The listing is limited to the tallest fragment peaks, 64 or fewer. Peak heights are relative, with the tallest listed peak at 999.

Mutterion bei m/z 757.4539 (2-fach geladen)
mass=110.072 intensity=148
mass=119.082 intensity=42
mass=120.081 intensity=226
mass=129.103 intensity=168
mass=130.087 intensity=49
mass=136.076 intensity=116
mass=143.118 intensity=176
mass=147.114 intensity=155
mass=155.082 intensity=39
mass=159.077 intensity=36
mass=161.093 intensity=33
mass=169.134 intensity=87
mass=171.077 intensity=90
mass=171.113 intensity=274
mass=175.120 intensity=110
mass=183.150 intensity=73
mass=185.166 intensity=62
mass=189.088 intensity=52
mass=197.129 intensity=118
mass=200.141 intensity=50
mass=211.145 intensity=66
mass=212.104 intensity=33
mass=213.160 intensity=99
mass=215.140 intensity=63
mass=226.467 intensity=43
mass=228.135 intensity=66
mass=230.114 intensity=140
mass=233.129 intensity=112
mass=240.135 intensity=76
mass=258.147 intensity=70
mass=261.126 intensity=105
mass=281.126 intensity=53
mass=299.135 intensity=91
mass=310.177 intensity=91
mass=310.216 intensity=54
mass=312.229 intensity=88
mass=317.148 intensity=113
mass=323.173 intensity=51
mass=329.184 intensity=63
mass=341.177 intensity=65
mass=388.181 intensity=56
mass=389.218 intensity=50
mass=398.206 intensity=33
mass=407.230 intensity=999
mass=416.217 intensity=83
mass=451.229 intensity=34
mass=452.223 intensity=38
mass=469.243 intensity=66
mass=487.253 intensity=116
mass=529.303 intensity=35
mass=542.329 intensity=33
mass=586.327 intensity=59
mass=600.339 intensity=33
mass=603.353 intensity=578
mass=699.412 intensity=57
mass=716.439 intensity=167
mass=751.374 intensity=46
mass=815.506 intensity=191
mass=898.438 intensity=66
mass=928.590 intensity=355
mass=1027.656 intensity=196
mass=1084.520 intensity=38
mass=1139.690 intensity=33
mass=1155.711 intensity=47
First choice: VASTQVIVIPVPYK (99%)
Modified residues: none
Chemical formula: C72H120N16O19
Matched intensity: 83%
Bonds covered: 11 of 13
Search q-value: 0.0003
Marked peaks: y1-H2O (129.103); y1-NH3 (130.087); imm. Y (136.076); a2 (143.118); y1 (147.114); int AS (159.077); int ST-CO (161.093); int PV-CO (169.134); int ST-H2O (171.077); b2 (171.113); int IP-CO (183.150); int VI-CO (185.166); int ST (189.088); int PV (197.129); int QV-CO (200.141); int IP (211.145); int TQ-H2O (212.104); int VI (213.160); int QV (228.135); int TQ (230.114); int PY-CO (233.129); b3-H2O (240.135); b3 (258.147); int PY (261.126); int STQ-H2O (299.135); y2 (310.177); int VIP (310.216); int VIV (312.229); int STQ (317.148); int TQV (329.184); int ASTQ (388.181); y3-H2O (389.218); y3 (407.230); int STQV (416.217); b5-H2O (469.243); b5 (487.253); b6 (586.327); y5 (603.353); b7 (699.412); y6 (716.439); y7 (815.506); y8 (928.590); y9 (1027.656); y10 (1155.711)

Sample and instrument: The protease here was trypsin. Fragmented using HCD.